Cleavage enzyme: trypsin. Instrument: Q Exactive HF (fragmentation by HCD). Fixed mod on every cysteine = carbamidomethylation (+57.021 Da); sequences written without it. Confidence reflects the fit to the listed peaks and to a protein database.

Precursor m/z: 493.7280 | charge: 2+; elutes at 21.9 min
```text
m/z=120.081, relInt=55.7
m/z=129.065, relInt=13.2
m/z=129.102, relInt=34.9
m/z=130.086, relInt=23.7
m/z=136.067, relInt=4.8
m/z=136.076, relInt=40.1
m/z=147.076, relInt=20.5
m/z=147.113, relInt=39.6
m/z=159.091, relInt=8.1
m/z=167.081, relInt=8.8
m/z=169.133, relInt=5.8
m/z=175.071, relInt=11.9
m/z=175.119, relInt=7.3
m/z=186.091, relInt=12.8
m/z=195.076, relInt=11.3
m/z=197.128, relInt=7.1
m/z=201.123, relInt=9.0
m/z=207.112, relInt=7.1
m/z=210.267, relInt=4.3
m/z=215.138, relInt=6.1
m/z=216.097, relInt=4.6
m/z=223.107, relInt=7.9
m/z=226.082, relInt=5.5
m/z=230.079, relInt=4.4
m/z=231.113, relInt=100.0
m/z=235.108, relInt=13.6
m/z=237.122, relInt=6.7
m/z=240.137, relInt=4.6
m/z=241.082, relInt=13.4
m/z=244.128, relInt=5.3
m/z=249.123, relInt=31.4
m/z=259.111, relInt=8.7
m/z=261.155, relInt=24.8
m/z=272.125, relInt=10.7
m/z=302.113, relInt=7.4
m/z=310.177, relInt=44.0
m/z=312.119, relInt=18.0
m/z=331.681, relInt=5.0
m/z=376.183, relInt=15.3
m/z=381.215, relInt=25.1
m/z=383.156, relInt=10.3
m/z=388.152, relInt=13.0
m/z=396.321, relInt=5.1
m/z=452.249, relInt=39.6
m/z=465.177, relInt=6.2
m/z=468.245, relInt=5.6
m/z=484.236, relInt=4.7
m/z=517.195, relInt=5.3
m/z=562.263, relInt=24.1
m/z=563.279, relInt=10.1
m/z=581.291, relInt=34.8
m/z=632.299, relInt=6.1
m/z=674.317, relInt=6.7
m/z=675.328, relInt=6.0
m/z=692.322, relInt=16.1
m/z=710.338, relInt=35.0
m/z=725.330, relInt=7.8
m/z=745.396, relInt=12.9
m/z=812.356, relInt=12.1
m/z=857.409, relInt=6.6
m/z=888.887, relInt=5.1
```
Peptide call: EFEEAAYK (almost certain, 99%)
Mods: none
Theoretical neutral mass: 985.4393 Da
Mass error: +2.2 ppm
Matched intensity: 51%
Backbone bonds with an ion: 7 of 7
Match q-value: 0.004
Neutral mass: 985.441 Da
Stretches of unproven order: none
Peak assignments:
m/z 147.113: y1 +K
m/z 310.177: y2 +Y
m/z 381.215: y3 +A
m/z 452.249: y4 +A
m/z 581.291: y5 +E
m/z 710.338: y6 +E
m/z 857.409: y7 +F
m/z 129.102: y1-H2O
m/z 130.086: y1-NH3
m/z 563.279: y5-H2O
m/z 692.322: y6-H2O
m/z 259.111: b2-H2O
m/z 388.152: b3-H2O
m/z 517.195: b4-H2O
m/z 249.123: a2
m/z 207.112: internal AY-CO
m/z 235.108: internal AY
m/z 272.125: internal EAA
m/z 120.081: immonium F
m/z 136.076: immonium Y